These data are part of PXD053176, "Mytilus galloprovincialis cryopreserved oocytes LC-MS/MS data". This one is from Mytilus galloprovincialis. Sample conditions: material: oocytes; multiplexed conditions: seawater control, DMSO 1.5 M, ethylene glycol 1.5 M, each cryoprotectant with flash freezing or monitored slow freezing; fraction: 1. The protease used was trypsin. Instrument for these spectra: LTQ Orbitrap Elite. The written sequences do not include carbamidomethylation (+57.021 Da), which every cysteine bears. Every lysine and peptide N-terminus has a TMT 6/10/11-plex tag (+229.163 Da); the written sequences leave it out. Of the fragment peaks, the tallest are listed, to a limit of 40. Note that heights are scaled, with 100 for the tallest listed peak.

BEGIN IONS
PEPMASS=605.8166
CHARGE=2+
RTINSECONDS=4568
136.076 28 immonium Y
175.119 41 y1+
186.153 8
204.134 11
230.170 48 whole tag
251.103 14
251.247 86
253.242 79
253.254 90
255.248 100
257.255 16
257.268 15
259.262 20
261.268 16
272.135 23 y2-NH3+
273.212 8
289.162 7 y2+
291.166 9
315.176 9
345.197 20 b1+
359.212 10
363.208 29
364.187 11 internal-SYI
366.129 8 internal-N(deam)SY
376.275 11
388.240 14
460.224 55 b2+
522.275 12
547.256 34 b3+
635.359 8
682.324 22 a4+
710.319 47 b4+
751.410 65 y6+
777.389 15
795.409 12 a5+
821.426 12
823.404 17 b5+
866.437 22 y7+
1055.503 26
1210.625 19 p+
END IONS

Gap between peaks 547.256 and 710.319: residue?
gap=163.063; residue=tyrosine (Y); residue mass=163.063

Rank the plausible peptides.
DN(deam)SYIVNR
Assignment confidence: confident
Other candidates: n/a

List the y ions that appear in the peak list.
y1, y2, y6 and y7.

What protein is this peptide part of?
Uncharacterized protein (MGAL_10B011962, A0A8B6DBQ6), residues 27 to 34.

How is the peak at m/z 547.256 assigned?
Ion: b3+. m/z: 547.256. Corresponds to the first 3 residues (DNS), charge 1+.